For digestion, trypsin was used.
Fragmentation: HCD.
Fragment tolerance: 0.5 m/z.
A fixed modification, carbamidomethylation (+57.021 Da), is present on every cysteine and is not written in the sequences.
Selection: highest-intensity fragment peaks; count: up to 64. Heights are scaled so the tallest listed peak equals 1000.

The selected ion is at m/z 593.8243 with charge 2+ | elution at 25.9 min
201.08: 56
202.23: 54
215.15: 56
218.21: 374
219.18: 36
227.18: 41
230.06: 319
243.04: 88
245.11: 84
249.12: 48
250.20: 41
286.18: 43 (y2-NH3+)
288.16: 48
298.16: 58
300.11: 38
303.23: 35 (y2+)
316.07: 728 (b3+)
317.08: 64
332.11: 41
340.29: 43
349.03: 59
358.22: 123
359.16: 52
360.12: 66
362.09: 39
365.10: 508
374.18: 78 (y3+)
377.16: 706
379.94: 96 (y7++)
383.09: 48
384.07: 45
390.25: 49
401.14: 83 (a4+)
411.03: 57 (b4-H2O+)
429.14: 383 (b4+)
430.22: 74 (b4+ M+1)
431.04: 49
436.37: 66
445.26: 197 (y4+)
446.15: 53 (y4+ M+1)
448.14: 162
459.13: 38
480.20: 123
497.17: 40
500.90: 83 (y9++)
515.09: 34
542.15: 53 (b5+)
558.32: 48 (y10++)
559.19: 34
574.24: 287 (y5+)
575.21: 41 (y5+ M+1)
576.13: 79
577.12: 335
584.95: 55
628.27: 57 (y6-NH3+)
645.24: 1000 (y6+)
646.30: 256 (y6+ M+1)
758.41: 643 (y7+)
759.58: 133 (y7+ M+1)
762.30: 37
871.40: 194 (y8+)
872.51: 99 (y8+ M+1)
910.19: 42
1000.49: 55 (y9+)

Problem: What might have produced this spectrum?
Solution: ADELIAEAAKR (confidence 99%)

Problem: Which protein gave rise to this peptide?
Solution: 2',3'-cyclic-nucleotide 2'-phosphodiesterase (ymdB, O31775), residues 131 to 141.

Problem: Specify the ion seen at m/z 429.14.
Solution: At m/z 429.14 the ion is b4+, which denotes the first 4 residues (ADEL), charge 1+.